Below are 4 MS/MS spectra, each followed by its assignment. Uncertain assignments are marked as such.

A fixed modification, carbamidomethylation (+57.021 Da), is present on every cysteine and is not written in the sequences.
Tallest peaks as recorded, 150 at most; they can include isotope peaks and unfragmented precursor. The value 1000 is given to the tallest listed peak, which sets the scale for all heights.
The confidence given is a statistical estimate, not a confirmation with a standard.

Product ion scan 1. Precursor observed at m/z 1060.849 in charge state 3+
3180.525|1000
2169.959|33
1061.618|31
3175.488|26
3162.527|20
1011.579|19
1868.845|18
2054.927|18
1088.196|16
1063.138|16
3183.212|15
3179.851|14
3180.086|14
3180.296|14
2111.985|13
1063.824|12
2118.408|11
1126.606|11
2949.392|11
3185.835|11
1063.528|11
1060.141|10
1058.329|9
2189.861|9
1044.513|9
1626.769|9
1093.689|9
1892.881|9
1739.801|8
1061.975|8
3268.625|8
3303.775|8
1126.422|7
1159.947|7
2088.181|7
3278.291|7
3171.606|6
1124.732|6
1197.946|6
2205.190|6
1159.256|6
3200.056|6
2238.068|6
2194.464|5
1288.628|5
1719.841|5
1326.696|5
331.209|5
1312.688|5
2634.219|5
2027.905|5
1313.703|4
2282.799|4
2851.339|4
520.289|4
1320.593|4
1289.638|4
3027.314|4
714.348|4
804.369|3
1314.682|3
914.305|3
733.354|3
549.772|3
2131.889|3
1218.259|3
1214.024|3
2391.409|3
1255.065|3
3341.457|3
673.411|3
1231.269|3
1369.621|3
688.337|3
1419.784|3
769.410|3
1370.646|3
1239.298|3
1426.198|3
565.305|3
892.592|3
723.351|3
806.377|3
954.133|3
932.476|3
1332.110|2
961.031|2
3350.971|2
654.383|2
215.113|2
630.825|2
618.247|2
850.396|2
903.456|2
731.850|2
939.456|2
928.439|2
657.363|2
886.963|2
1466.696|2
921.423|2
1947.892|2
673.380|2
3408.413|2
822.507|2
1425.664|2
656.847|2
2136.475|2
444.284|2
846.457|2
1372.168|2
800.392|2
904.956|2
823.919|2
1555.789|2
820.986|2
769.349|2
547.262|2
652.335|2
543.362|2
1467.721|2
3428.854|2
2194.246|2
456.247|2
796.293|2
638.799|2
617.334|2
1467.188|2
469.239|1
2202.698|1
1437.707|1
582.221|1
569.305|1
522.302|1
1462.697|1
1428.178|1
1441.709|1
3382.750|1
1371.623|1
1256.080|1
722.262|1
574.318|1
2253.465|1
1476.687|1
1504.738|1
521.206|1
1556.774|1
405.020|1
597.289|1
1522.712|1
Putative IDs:
#1 ATHPLPK[+72.0211]DCPVSSYNEWDPLEEVIVGR (25%)
Annotation: [(215.113, "y2-NH3"), (331.209, "y3"), (520.289, "b5"), (543.362, "y5"), (617.334, "b6"), (656.847, "y11^2+"), (688.337, "b12^2+"), (731.850, "b13^2+"), (932.476, "b8"), (1011.579, "y9"), (1126.606, "y10"), (1255.065, "b21^2+"), (1288.628, "b11"), (1289.638, "b11 13C"), (1312.688, "y11"), (1313.703, "y11 13C"), (1425.664, "b24^2+"), (1462.697, "b13"), (1466.696, "b25-NH3^2+"), (1467.188, "b25-NH3^2+ 13C"), (1504.738, "y25^2+"), (1555.789, "y13"), (1739.801, "b15"), (1868.845, "b16"), (1892.881, "y16"), (2054.927, "b17"), (2169.959, "b18"), (2949.392, "b25"), (3180.525, "parent")]

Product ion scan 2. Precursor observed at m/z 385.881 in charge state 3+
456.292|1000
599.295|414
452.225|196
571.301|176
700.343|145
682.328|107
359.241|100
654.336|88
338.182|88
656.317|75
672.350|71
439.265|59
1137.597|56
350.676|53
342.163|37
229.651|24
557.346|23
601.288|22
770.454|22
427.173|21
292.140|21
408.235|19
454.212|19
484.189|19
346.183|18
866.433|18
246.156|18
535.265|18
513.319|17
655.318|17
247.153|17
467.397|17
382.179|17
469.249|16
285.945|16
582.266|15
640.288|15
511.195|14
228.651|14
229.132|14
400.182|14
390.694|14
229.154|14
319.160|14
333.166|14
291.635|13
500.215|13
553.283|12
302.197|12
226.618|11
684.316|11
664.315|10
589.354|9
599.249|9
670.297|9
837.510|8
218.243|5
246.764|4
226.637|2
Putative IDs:
#1 K[+72.0211]HNFTPLAR (90%)
Bond coverage: 6 of 8 | Protein's organism: Mus musculus | Stretches of unproven order: K1-H2, A8-R9
Annotation: [(226.618, "b3^2+"), (228.651, "y4^2+"), (229.132, "y2-NH3"), (246.156, "y2"), (291.635, "b4-NH3^2+"), (338.182, "b2"), (342.163, "b5-NH3^2+"), (350.676, "b5^2+"), (359.241, "y3"), (439.265, "y4-NH3"), (452.225, "b3"), (456.292, "y4"), (557.346, "y5"), (571.301, "a4"), (582.266, "b4-NH3"), (599.295, "b4"), (672.350, "a5"), (682.328, "b5-H2O"), (700.343, "b5")]

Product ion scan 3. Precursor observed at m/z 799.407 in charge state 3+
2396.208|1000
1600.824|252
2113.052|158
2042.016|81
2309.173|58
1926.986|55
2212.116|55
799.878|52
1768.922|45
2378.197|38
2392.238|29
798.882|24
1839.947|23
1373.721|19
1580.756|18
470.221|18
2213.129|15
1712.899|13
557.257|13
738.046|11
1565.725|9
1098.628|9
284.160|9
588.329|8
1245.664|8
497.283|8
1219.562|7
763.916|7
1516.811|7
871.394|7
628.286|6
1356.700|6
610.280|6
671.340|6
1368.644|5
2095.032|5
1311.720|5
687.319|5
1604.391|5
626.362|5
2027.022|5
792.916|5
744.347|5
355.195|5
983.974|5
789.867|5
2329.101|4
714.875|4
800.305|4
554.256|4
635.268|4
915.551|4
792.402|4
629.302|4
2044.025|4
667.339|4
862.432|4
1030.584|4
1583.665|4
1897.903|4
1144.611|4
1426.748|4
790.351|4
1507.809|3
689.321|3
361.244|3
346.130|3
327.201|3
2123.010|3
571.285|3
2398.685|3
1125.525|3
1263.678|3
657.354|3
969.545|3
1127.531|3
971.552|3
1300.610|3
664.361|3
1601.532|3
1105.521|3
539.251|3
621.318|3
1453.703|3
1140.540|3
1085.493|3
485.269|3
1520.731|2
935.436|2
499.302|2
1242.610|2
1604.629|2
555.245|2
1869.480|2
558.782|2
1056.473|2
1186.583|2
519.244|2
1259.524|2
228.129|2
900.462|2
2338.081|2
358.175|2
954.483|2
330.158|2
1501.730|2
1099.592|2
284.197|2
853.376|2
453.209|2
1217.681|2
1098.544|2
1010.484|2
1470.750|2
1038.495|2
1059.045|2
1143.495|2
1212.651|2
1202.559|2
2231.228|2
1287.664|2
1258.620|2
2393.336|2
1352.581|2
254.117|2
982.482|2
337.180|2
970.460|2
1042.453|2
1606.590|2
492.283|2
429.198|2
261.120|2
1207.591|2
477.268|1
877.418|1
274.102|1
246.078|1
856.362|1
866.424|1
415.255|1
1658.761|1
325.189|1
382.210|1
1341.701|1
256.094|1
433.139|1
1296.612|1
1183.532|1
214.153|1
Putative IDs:
#1 SPVADSAGWVDVDKETLQHK[+86.0368]K (20%)
#2 SPVADSAGWVDVDK[+86.0368]ETLQHKK (15%)
Annotation, taking the likeliest candidate: [(256.094, "ADS-H2O internal"), (274.102, "ADS internal"), (284.160, "b3"), (327.201, "a4"), (355.195, "b4"), (361.244, "y2"), (429.198, "VDVD internal"), (470.221, "b5"), (485.269, "y7^2+"), (539.251, "b6-H2O"), (557.257, "b6"), (610.280, "b7-H2O"), (626.362, "y4"), (628.286, "b7"), (738.046, "y19^3+"), (853.376, "b9-H2O"), (871.394, "b9"), (877.418, "b17-NH3^2+"), (969.545, "y7"), (970.460, "b10"), (1085.493, "b11"), (1212.651, "y9"), (1311.720, "y10"), (1426.748, "y11"), (1507.809, "y12-H2O"), (1768.922, "y14"), (1839.947, "y15"), (1926.986, "y16"), (2042.016, "y17"), (2095.032, "y18-H2O"), (2113.052, "y18"), (2212.116, "y19"), (2213.129, "y19 13C"), (2309.173, "y20"), (2396.208, "parent")]

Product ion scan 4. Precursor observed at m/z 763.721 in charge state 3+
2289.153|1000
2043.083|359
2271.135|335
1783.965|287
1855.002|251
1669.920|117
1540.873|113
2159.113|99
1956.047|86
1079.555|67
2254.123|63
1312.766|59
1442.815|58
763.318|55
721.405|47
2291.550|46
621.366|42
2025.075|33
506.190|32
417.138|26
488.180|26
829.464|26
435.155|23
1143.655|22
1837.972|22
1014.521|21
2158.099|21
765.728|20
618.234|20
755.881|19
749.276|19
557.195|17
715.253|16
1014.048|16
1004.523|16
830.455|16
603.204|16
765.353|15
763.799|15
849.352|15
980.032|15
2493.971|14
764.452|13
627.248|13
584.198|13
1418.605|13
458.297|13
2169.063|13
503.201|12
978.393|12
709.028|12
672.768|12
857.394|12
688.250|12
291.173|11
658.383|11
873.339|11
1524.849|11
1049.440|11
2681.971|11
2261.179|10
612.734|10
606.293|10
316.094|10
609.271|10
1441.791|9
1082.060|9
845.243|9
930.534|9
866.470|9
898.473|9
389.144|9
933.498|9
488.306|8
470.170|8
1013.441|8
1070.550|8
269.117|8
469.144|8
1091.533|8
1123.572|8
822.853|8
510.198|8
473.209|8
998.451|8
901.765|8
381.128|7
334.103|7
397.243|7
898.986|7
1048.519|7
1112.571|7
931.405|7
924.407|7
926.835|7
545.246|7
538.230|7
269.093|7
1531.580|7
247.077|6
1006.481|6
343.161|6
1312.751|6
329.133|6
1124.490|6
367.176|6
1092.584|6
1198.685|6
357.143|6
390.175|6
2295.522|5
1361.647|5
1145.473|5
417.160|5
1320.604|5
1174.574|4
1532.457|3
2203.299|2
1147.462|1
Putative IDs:
#1 MDSTANEVEAVK[+86.0368]VHSFPTLK (90%)
Bond coverage: 12 of 19 | Protein's organism: Mus musculus | Stretches of unproven order: V11-V13, H14-F16, P17-K20
Annotation: [(247.077, "b2"), (316.094, "b3-H2O"), (334.103, "b3"), (343.161, "NEV internal"), (417.138, "b4-H2O"), (435.155, "b4"), (458.297, "y4"), (488.180, "b5-H2O"), (506.190, "b5"), (603.204, "b6-NH3"), (621.366, "y10^2+"), (721.405, "y12^2+"), (749.276, "b7"), (829.464, "y7"), (1006.481, "b18-H2O^2+"), (1070.550, "y19-H2O^2+"), (1079.555, "y19^2+"), (1312.766, "y11"), (1441.791, "y12"), (1540.873, "y13"), (1669.920, "y14"), (1783.965, "y15"), (1837.972, "y16-NH3"), (1855.002, "y16"), (1956.047, "y17"), (2025.075, "y18-H2O"), (2043.083, "y18"), (2158.099, "y19"), (2289.153, "parent")]

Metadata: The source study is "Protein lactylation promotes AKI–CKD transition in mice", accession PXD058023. This sample is of Mus musculus origin. Enzyme: trypsin. These spectra were measured on timsTOF Pro. Fragments with a clear isotope pattern were recalculated as singly charged ions.